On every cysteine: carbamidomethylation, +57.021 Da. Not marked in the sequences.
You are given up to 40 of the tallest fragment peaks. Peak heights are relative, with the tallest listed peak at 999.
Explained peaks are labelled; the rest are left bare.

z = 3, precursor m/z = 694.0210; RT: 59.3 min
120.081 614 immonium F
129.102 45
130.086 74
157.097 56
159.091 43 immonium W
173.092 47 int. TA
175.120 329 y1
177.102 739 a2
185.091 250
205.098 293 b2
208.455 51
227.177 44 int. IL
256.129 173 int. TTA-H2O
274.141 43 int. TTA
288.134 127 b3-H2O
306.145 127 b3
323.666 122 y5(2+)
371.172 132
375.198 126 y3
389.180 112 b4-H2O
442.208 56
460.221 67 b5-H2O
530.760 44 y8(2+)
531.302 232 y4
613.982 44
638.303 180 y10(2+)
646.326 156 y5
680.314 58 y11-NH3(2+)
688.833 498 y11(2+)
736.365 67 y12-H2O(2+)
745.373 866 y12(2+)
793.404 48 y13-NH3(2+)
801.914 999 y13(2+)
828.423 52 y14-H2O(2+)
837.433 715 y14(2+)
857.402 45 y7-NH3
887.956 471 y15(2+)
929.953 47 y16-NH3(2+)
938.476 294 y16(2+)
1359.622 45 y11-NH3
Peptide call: GFTTAILTNTWLDDRAER (99%)
PTMs: none | Chemical formula: C91H142N26O30 | Share of listed intensity explained: 92% | Bond coverage: 12 of 17 | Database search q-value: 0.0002

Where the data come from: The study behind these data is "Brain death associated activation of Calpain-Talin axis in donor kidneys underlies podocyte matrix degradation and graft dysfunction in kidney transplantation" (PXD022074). Species: Homo sapiens. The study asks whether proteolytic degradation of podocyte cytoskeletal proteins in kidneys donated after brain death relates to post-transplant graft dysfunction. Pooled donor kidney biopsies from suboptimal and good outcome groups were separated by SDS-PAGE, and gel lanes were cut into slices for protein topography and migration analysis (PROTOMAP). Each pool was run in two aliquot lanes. Sample conditions: run type: fraction series; material: kidney cortex biopsy, pooled; fraction: gel slice 12. enzyme=trypsin. The instrument used was Q Exactive HF.